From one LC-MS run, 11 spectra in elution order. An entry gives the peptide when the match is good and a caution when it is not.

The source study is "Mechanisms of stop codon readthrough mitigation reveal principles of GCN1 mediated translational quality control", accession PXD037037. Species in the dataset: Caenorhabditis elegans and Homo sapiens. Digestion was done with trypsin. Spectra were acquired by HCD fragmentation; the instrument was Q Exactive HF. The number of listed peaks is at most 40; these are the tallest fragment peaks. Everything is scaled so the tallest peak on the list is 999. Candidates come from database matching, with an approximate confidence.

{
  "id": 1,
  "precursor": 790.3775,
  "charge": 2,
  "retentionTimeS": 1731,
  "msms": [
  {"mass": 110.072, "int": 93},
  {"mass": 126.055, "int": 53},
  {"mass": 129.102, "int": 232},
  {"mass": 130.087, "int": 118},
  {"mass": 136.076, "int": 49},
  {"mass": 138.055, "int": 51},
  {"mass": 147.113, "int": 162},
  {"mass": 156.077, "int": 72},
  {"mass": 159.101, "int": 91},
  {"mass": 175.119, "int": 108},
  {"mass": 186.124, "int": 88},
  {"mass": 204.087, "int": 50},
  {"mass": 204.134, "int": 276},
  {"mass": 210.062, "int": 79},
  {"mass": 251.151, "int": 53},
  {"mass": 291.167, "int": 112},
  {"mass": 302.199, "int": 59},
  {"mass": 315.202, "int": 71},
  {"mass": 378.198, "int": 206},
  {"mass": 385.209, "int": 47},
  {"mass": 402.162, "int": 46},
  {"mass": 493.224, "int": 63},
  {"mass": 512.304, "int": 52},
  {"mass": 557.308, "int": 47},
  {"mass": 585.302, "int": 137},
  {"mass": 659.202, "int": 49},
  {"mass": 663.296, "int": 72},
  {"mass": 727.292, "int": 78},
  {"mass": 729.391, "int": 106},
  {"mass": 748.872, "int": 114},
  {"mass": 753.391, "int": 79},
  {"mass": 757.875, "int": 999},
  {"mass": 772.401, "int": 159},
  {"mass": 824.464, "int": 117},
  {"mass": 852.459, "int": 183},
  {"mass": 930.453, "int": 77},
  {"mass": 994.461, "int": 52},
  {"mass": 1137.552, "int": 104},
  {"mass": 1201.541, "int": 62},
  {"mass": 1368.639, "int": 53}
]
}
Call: LGREEPAVSM[Oxidation]DSSGK isolated at M+1
Confidence: 99%
Cleavages seen: 8 of 14; Organism: Caenorhabditis elegans
What each peak is: 757.875 (prec-CH4SO 2+), 204.134 (y2), 129.102 (y1-H2O), 378.198 (y4), 852.459 (b8), 147.113 (y1), 585.302 (b5), 130.087 (y1-NH3), 824.464 (a8), 291.167 (y3), 1137.552 (b11-CH4SO), 186.124 (y2-H2O), 753.391 (b7), 727.292 (y7), 930.453 (y10-CH4SO), 663.296 (y7-CH4SO), 493.224 (y5), 1201.541 (b11), 1368.639 (b14-CH4SO), 994.461 (y10), 557.308 (a5)

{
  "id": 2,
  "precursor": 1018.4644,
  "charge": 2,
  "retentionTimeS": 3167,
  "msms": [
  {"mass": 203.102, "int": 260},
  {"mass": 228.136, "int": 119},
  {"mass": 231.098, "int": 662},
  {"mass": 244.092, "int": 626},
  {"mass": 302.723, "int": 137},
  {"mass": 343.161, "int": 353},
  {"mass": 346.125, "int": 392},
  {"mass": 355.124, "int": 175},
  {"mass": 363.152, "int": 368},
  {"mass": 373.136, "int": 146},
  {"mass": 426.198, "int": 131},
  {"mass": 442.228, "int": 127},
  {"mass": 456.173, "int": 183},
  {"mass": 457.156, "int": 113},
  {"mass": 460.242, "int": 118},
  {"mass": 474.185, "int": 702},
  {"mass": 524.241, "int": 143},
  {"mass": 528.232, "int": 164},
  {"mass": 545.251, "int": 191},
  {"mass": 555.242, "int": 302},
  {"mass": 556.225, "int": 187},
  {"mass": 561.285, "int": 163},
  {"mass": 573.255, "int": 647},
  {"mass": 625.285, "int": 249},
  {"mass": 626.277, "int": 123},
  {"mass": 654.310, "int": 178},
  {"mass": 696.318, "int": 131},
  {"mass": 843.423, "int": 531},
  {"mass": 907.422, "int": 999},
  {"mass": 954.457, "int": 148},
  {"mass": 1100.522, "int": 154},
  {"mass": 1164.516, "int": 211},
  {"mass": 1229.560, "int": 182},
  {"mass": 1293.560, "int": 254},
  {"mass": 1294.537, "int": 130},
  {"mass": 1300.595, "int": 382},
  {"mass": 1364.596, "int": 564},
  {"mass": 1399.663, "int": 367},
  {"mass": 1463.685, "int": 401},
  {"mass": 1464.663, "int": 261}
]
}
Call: TEDQVVAEEQPNATM[Oxidation]ETK
Confidence: 99%
Cleavages seen: 11 of 17; Organism: Caenorhabditis elegans
What each peak is: 907.422 (y8), 474.185 (b4), 231.098 (b2), 573.255 (b5), 244.092 (internal-DQ), 1364.596 (y12), 843.423 (y8-CH4SO), 1463.685 (y13), 346.125 (b3), 1300.595 (y12-CH4SO), 1399.663 (y13-CH4SO), 343.161 (internal-DQV), 555.242 (b5-H2O), 203.102 (a2), 1293.560 (y11), 625.285 (y5), 1164.516 (y10), 556.225 (b5-NH3), 456.173 (b4-H2O), 1229.560 (y11-CH4SO), 654.310 (b6-H2O), 355.124 (internal-EDQ-H2O), 561.285 (y5-CH4SO), 1100.522 (y10-CH4SO), 373.136 (internal-EDQ), 524.241 (y4), 696.318 (y6), 442.228 (internal-DQVV), 228.136 (internal-QV), 460.242 (y4-CH4SO), 457.156 (b4-NH3)

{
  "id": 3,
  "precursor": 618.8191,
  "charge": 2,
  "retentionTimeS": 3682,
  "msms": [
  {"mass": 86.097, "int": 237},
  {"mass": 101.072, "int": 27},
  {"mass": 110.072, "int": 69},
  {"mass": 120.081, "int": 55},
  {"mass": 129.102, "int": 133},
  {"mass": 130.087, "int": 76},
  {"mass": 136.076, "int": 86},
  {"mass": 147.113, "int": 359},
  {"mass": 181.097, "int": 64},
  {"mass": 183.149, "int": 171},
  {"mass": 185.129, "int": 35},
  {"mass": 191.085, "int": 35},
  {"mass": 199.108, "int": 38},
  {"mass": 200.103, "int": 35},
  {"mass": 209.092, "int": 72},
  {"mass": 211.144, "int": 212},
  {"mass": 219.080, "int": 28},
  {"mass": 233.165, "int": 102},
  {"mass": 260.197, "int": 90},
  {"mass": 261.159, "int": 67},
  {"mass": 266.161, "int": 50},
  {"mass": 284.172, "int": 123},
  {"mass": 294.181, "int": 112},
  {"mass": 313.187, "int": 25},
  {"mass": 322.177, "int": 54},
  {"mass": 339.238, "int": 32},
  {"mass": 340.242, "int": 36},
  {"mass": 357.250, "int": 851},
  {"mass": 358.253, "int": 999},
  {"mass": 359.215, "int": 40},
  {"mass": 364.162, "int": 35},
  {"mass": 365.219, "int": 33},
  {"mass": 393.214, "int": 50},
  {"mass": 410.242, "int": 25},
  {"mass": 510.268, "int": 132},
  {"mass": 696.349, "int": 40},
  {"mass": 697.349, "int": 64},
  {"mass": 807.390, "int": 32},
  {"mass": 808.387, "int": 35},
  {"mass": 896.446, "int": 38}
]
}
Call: no confident match

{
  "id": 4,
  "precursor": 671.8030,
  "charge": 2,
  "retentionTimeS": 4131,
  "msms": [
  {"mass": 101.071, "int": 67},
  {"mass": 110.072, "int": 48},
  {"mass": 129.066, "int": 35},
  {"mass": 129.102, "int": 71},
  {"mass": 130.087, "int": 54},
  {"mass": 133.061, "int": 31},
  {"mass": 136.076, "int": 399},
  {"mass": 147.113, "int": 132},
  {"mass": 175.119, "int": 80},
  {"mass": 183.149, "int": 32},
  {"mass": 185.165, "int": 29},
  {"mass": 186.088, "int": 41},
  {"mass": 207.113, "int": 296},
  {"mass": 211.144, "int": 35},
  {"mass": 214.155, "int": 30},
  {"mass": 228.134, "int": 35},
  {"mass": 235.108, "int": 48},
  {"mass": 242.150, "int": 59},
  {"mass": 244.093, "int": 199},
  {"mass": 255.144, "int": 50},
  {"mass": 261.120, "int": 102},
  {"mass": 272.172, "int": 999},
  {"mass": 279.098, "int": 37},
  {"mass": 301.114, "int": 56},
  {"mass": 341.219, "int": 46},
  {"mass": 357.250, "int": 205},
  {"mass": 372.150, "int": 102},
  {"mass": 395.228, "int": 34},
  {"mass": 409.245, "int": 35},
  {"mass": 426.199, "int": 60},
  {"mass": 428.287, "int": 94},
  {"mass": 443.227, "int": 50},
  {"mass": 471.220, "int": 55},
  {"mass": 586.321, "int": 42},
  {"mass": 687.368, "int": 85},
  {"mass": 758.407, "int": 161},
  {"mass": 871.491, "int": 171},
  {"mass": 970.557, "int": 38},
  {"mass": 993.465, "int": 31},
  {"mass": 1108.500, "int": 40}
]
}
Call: AYDGYNSYYVK
Confidence: 75%
What each peak is: 136.076 (imm Y), 207.113 (a2), 147.113 (y1), 129.102 (y1-H2O), 130.087 (y1-NH3), 235.108 (b2), 1108.500 (y9), 409.245 (y3), 993.465 (y8)

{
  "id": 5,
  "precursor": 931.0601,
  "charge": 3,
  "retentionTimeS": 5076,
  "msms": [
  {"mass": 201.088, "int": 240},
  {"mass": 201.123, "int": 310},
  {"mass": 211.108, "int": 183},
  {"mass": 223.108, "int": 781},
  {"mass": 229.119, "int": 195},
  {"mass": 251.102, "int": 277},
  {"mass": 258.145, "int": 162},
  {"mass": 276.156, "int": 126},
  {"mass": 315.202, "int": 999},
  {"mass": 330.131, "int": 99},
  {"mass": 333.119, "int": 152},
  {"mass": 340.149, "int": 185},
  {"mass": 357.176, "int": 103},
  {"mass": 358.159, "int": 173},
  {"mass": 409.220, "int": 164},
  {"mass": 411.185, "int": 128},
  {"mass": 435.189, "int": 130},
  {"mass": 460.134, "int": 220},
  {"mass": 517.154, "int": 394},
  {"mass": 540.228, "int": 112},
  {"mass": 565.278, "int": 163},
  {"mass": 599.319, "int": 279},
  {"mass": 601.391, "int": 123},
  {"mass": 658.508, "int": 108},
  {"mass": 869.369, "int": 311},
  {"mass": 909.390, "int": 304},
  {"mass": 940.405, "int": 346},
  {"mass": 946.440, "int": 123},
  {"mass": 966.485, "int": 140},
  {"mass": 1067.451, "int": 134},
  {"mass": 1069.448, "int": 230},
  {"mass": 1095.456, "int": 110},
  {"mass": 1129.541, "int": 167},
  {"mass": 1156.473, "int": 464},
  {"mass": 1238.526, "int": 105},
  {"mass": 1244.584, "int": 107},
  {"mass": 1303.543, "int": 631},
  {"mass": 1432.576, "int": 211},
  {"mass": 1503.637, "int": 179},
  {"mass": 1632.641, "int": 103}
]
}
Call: SYTTM[Oxidation]GHYSGEDEADYYEREIEK isolated at M+2
Confidence: 90%
Cleavages seen: 6 of 22; Organism: Caenorhabditis elegans
What each peak is: 223.108 (a2), 251.102 (b2), 1129.541 (y8), 565.278 (y8 2+), 258.145 (y2-H2O), 966.485 (y7), 435.189 (b4-H2O), 276.156 (y2), 1095.456 (y18 2+), 1244.584 (y9)

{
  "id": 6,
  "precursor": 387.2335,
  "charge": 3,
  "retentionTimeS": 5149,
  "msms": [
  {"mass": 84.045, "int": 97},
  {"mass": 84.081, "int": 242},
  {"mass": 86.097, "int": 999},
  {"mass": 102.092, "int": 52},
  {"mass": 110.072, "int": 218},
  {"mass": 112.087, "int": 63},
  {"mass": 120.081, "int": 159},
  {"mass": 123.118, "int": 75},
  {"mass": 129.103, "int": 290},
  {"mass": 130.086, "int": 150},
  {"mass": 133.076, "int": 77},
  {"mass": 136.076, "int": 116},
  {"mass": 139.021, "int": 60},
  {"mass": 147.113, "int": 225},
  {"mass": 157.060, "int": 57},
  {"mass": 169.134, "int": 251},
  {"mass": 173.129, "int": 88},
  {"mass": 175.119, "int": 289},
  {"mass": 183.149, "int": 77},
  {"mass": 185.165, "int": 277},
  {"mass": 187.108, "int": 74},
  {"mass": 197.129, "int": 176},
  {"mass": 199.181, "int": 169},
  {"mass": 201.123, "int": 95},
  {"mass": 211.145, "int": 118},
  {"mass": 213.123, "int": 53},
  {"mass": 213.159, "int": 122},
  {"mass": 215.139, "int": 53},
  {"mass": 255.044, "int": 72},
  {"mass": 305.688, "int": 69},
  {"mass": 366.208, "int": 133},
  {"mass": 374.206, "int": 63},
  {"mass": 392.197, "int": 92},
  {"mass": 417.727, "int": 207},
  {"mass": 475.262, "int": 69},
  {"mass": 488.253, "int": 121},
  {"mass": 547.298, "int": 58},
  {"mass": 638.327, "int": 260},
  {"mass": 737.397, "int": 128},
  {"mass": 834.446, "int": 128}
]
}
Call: VLLPVYK[Carboxymethyl]NR
Confidence: 75%
What each peak is: 86.097 (imm L/I), 175.119 (y1), 185.165 (a2), 638.327 (y4), 169.134 (internal-PV-CO), 417.727 (y6 2+), 197.129 (internal-PV), 737.397 (y5), 834.446 (y6), 213.159 (b2), 211.145 (internal-LP), 136.076 (imm Y), 183.149 (internal-LP-CO), 475.262 (y3), 112.087 (imm R-NH3)

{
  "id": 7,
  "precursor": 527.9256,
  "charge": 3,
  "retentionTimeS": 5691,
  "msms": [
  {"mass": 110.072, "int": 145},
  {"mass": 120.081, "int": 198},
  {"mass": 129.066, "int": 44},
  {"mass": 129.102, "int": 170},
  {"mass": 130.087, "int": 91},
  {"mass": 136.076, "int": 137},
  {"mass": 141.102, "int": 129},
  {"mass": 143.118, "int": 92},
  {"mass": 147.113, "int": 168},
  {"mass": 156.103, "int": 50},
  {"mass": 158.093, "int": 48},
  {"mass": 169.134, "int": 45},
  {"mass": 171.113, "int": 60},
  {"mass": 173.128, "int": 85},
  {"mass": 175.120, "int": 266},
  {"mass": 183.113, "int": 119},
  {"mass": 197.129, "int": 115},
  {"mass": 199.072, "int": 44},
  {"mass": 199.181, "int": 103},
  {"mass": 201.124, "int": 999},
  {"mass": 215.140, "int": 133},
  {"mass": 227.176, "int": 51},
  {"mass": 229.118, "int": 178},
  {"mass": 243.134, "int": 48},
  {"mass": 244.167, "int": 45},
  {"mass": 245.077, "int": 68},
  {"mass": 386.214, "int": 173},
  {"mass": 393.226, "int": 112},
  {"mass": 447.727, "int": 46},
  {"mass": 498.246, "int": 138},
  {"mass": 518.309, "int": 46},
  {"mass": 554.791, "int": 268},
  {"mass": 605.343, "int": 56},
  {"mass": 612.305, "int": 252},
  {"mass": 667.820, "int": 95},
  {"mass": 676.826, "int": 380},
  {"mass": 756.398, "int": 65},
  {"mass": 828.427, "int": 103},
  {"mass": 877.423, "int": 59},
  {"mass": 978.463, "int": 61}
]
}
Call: DLEDITTERDAFR isolated at M+1
Confidence: 99%
Cleavages seen: 7 of 12; Organism: Caenorhabditis elegans
What each peak is: 201.124 (a2), 676.826 (y11 2+), 554.791 (y9 2+), 175.120 (y1), 612.305 (y10 2+), 120.081 (imm F), 229.118 (b2), 498.246 (y8 2+), 215.140 (internal-IT), 197.129 (internal-IT-H2O), 393.226 (y3), 667.820 (y11-H2O 2+), 245.077 (internal-ED), 978.463 (y8-NH3), 877.423 (y7-NH3), 243.134 (internal-LE), 158.093 (y1-NH3), 447.727 (y7 2+)

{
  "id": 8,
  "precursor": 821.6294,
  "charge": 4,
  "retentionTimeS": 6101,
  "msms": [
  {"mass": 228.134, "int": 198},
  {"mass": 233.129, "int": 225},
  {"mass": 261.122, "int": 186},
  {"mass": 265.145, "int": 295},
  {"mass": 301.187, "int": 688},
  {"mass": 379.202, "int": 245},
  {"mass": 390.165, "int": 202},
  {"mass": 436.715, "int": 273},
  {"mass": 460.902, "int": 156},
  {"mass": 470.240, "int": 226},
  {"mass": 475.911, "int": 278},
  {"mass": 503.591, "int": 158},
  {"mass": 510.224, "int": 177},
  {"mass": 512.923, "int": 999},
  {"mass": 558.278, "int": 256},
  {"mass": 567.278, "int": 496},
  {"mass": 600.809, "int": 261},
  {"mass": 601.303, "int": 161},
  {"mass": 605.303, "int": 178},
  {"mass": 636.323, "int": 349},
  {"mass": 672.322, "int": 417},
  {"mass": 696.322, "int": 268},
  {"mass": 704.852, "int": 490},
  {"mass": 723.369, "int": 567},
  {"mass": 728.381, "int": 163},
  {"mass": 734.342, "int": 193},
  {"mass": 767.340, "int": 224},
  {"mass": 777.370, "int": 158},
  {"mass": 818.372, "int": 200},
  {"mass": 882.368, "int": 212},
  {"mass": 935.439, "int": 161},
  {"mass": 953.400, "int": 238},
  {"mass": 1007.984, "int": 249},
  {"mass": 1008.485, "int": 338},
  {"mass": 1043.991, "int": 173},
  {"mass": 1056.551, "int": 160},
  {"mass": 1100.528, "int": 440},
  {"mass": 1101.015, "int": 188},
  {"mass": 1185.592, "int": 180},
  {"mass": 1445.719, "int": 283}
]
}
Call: RRTDLDDSLQAHQYLSDANEADAWM[Oxidation]SEK isolated at M+2
Confidence: 98%
Cleavages seen: 14 of 27; Organism: Caenorhabditis elegans
What each peak is: 512.923 (b13 3+), 567.278 (b14 3+), 704.852 (b12 2+), 1100.528 (b19 2+), 672.322 (b17 3+), 636.323 (b11 2+), 1008.485 (b17 2+ iso1), 265.145 (b4 2+), 436.715 (b7 2+), 600.809 (b10 2+), 1007.984 (b17 2+), 379.202 (b6 2+), 953.400 (y8), 470.240 (b12 3+), 767.340 (y6), 882.368 (y7), 818.372 (y7-CH4SO), 510.224 (y4)

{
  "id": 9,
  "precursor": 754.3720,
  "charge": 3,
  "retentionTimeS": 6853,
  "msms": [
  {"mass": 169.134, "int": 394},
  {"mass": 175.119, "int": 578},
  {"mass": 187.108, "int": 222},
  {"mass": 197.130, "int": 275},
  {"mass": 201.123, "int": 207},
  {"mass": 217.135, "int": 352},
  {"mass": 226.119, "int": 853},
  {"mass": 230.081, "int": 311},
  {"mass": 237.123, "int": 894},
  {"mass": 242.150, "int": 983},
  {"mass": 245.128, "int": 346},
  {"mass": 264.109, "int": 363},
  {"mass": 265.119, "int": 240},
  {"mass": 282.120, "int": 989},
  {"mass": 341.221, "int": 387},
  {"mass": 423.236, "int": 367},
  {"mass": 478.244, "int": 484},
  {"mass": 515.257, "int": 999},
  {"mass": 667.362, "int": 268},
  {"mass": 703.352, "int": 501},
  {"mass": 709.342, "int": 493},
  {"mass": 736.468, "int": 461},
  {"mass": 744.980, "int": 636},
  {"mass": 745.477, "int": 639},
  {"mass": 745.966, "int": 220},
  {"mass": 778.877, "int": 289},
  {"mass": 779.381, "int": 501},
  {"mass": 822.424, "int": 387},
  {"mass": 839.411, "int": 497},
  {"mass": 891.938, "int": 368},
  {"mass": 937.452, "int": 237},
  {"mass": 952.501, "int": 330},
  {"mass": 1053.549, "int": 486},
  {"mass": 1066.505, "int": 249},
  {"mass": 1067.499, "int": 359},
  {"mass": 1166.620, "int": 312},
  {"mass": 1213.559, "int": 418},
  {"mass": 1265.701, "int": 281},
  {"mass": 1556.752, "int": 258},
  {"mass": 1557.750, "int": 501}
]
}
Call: SGHPVPQPFVFEDLGHPQDR isolated at M+2
Confidence: 98%
Cleavages seen: 10 of 19; Organism: Caenorhabditis elegans
What each peak is: 515.257 (y4), 282.120 (b3), 175.119 (y1), 779.381 (y13 2+ iso1), 703.352 (b7), 1557.750 (y13 iso1), 709.342 (y6), 478.244 (b5), 1213.559 (y10), 822.424 (y7), 264.109 (b3-H2O), 1067.499 (y9 iso1), 778.877 (y13 2+), 1556.752 (y13), 1066.505 (y9), 937.452 (y8)

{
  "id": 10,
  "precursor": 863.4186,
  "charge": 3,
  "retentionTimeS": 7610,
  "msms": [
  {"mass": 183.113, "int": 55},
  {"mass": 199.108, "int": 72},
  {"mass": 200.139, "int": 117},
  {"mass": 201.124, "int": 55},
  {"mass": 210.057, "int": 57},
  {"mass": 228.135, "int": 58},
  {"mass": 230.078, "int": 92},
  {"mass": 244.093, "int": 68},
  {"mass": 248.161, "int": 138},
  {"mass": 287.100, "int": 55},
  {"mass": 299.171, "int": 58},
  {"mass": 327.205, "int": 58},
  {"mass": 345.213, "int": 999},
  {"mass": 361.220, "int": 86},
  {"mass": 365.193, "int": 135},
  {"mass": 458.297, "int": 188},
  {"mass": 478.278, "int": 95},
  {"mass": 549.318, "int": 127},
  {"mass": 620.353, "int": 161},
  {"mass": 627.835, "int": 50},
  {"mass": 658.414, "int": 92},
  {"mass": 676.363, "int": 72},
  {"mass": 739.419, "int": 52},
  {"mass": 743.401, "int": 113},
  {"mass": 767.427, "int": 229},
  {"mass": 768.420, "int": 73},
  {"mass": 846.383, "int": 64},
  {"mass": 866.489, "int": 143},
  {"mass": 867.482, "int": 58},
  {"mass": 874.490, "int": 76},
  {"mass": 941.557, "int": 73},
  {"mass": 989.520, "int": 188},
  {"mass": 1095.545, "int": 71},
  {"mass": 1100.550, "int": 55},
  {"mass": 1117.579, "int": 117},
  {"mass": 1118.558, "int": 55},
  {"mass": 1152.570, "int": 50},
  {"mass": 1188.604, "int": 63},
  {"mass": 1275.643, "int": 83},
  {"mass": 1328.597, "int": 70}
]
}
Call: LNHLAAFVNDGC[Carbamidomethyl]SAQDSESLLPTK isolated at M+1
Confidence: 45%
Competing matches: LNHLAAFVN[Deamidated]DGC[Carbamidomethyl]SAQDSESLLPTK, 40%
Organism: Caenorhabditis elegans
What each peak is under the best match: 345.213 (y3), 767.427 (b7), 458.297 (y4), 989.520 (y9), 620.353 (b6), 866.489 (b8), 248.161 (y2), 365.193 (b3), 549.318 (b5), 200.139 (a2), 1117.579 (y10), 478.278 (b4), 230.078 (internal-ND), 658.414 (y6), 1275.643 (y12), 874.490 (y8), 199.108 (internal-PT), 1095.545 (b10), 244.093 (internal-QD), 1188.604 (y11), 228.135 (b2), 327.205 (y3-H2O), 183.113 (internal-SL-H2O), 201.124 (internal-SL), 287.100 (internal-NDG), 1100.550 (y10-NH3), 1152.570 (b11)

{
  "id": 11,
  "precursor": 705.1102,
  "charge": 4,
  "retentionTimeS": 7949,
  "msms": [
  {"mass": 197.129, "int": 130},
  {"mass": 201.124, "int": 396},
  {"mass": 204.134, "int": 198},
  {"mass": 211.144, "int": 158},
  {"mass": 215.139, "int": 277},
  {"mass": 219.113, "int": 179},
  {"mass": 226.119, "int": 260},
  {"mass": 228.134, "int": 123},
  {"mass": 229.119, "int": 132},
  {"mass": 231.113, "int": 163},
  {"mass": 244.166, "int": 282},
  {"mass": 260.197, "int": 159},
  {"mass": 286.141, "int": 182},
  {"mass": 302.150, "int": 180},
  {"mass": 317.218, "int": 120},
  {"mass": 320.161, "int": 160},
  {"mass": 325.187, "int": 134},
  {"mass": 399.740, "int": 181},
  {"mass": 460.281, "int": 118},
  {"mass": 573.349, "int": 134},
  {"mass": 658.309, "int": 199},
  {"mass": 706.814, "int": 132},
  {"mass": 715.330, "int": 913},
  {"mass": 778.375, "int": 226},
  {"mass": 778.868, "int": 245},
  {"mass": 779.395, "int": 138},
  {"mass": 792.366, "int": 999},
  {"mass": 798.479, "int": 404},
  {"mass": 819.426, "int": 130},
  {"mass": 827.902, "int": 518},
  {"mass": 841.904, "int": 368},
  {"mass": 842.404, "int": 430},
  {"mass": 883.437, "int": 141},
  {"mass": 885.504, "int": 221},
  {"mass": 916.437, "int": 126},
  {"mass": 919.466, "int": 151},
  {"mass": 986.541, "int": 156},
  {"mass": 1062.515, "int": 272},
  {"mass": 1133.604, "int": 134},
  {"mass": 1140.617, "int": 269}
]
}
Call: LRDGDRFYYENPGVFTSPQLAELK isolated at M+2
Confidence: 90%
Cleavages seen: 10 of 23; Organism: Caenorhabditis elegans
What each peak is: 792.366 (b13 2+), 715.330 (b11 2+), 842.404 (b14 2+ iso1), 798.479 (y7), 841.904 (b14 2+), 226.119 (internal-PQ), 885.504 (y8), 658.309 (b10 2+), 286.141 (internal-TSP), 399.740 (y7 2+), 260.197 (y2), 986.541 (y9), 1133.604 (y10), 573.349 (y5), 706.814 (b11-NH3 2+), 460.281 (y4)